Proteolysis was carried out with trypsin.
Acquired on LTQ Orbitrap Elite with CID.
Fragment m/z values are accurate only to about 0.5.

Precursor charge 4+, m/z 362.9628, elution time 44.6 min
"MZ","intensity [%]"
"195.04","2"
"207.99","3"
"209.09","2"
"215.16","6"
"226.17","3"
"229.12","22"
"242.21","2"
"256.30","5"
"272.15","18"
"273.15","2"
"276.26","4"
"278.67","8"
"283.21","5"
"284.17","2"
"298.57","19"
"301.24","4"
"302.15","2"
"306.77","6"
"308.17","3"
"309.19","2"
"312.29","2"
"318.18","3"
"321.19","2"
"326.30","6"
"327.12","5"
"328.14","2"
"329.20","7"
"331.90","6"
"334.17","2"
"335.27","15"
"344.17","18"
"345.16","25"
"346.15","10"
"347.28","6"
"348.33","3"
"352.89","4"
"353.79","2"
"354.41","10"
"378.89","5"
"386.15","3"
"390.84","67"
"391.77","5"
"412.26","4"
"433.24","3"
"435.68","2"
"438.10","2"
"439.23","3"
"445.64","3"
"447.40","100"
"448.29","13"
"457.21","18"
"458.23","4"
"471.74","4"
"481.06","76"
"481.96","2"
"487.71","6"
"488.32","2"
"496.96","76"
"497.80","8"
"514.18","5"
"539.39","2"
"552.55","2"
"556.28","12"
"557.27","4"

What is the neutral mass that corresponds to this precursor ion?
The m/z less the proton mass (1.00728), all multiplied by 4, is 1447.822 Da.

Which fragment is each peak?
390.84: y6^2
447.40: y7^2 +L
298.57: y7^3
496.96: y8^2 +V
329.20: b4
457.21: b5 +Q
556.28: b6 +V
278.67: b6^2
335.27: b7^2 +L
458.23: b5 isotope
557.27: b6 isotope

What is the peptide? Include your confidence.
1) SGAIQVLSSFRRK (99%)

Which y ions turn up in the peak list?
y6, y7 and y8.

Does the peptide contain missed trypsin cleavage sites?
Count: 2. Location: after R11 and R12.